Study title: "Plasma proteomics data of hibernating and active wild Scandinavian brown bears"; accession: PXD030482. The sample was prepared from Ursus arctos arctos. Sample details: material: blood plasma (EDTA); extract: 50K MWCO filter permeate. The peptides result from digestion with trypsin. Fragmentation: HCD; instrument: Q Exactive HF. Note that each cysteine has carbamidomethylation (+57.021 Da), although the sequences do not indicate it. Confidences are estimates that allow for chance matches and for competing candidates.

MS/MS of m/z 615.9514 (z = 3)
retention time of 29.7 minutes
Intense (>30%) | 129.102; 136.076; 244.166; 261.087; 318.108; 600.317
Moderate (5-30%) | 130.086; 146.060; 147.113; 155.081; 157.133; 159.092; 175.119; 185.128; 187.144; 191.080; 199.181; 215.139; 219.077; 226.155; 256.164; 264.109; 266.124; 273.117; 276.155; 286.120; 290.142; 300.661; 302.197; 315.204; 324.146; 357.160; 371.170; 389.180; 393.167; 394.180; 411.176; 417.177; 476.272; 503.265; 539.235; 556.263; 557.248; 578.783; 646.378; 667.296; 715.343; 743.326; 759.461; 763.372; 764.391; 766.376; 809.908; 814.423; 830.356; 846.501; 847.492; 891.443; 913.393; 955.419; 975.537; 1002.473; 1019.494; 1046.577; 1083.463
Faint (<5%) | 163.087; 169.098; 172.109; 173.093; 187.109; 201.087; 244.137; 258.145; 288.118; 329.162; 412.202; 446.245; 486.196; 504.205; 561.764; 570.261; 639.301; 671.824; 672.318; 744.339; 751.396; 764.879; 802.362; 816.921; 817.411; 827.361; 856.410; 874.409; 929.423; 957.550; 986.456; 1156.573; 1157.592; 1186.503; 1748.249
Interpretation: YN[-17.0265]GVSWHQQYPGMAPK (prob. 75%)
Precursor neutral mass: 1844.832 Da
Annotation:
129.102 → y1-H2O
130.086 → y1-NH3
136.076 → immonium Y
147.113 → y1
155.081 → int PG
159.092 → immonium W
169.098 → int AP
187.109 → int VS
226.155 → y2-H2O
244.166 → y2
261.087 → b2
266.124 → int HQ
286.120 → int PGM
300.661 → y6²⁺
315.204 → y3
318.108 → b3
324.146 → int WH
357.160 → int PGMA
389.180 → a4
393.167 → int SWH-H2O
411.176 → int SWH
417.177 → b4
446.245 → y4
486.196 → b5-H2O
503.265 → y5
504.205 → b5
539.235 → int SWHQ
557.248 → int HQQY
570.261 → y10-NH3²⁺
578.783 → y10²⁺
600.317 → y6
671.824 → y11²⁺
715.343 → y12²⁺
763.372 → y7
764.879 → y13²⁺
827.361 → b7
874.409 → y8-NH3
891.443 → y8
955.419 → b8
1002.473 → y9-NH3
1019.494 → y9
1083.463 → b9
1156.573 → y10